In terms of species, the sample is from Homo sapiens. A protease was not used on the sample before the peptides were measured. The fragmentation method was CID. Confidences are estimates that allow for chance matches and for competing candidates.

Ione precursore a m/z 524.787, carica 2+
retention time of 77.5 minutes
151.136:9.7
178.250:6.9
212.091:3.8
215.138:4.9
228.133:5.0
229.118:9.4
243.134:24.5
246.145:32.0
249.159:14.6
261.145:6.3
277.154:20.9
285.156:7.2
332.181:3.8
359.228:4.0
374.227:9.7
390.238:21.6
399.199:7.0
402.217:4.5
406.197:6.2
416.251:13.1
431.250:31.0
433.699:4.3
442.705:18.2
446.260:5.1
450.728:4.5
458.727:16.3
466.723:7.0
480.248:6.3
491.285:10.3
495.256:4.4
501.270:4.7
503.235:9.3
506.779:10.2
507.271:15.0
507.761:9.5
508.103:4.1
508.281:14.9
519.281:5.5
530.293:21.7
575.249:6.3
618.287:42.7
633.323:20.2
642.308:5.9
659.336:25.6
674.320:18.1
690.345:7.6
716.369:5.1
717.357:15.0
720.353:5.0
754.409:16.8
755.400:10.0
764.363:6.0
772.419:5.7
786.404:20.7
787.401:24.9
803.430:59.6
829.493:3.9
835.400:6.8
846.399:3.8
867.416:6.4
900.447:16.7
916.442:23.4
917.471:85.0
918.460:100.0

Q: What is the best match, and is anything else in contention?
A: YLLENGLNL [99%]

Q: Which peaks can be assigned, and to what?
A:
* 215.138 = internal LE-CO
* 228.133 = y2-H2O
* 229.118 = y2-NH3
* 243.134 = internal LE
* 246.145 = y2
* 249.159 = a2
* 277.154 = b2
* 285.156 = internal NGL
* 359.228 = y3
* 390.238 = b3
* 399.199 = internal NGLN
* 416.251 = y4
* 491.285 = a4
* 501.270 = b4-H2O
* 519.281 = b4
* 530.293 = y5
* 633.323 = b5
* 642.308 = y6-NH3
* 659.336 = y6
* 690.345 = b6
* 754.409 = y7-H2O
* 755.400 = y7-NH3
* 772.419 = y7
* 786.404 = b7-NH3
* 803.430 = b7
* 900.447 = b8-NH3
* 917.471 = b8

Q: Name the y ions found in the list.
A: y2, y3, y4, y5, y6 and y7.